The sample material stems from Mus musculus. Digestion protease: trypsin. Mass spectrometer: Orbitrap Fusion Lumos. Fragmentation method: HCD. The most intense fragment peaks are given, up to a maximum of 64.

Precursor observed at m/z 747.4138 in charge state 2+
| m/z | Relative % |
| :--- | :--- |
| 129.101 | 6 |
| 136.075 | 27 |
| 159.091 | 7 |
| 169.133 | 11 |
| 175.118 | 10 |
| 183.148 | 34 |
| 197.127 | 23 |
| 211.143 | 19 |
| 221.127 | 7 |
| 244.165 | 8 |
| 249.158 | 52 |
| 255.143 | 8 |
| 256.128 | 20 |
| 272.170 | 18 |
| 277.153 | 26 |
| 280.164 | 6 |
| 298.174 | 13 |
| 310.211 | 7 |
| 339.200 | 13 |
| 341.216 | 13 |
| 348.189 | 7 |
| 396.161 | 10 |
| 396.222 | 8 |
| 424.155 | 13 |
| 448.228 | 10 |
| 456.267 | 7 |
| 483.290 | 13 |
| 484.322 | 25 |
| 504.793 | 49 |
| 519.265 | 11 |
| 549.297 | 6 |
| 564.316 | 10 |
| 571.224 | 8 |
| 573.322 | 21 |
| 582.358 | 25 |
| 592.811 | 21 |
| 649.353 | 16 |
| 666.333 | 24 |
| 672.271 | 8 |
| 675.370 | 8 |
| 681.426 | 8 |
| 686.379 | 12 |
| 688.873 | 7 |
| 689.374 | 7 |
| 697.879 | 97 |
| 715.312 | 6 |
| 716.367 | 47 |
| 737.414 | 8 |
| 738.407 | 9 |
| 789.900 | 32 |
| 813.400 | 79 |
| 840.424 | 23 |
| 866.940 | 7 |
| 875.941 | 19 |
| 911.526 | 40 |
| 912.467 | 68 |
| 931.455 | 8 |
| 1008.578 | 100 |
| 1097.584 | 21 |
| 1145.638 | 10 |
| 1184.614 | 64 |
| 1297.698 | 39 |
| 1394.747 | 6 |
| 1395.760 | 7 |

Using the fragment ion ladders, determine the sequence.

The precursor appears at m/z 747.4138 with charge 2+; its neutral mass is 1492.813 Da.

Take water plus a proton (19.018) as the start and read the y series from the C-terminus:
y1 175.118: +156.100 = R
y3 448.228: +273.110 = a gap (could be C(+57.02) + L/I, or S + W, in either order)
y4 519.265: +71.037 = A
y5 666.333: +147.068 = F
y6 813.400: +147.067 = F
y7 912.467: +99.067 = V
y8 1097.584: +185.117 = K(+57.02)
y9 1184.614: +87.030 = S
y10 1297.698: +113.084 = L/I
y11 1394.747: +97.049 = P
Whole peptide (MH+) minus the last y ion: 99.07 = V

b fragments, read from the N-terminus, starting with one proton (1.007):
b2 197.127: +196.120 = a gap (could be P + V, in either order)
b3 310.211: +113.084 = L/I
b(n) 582.358: +272.147 = a gap of unknown composition
b(n) 681.426: +99.068 = V

These steps get as far as VPLSK(cam)VFFA[273.110 Da]R, leaving the gaps open. Leu and Ile weigh the same, so both are written L.

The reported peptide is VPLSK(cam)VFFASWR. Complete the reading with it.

SW weighs 273.111, for the gap of 273.110.
Its calculated mass is 1492.819 Da, and the precursor gives 1492.813.

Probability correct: 90%
Fragment matches: 159.091 (Imm-W), 169.133 (a2), 175.118 (y1), 183.148 (internal-PL-CO), 197.127 (b2), 211.143 (internal-PL), 280.164 (internal-PLS-H2O), 298.174 (internal-PLS), 310.211 (b3), 341.216 (b6^2), 448.228 (y3), 483.290 (internal-PLSK(cam)), 519.265 (y4), 549.297 (y8^2), 582.358 (b5), 592.811 (y9^2), 649.353 (y10^2), 666.333 (y5), 681.426 (b6), 688.873 (y11-H2O^2), 689.374 (y11-H2O^2 13C), 697.879 (y11^2), 738.407 (precursor-H2O^2), 813.400 (y6), 912.467 (y7), 1097.584 (y8), 1184.614 (y9), 1297.698 (y10), 1394.747 (y11), 1395.760 (y11 13C)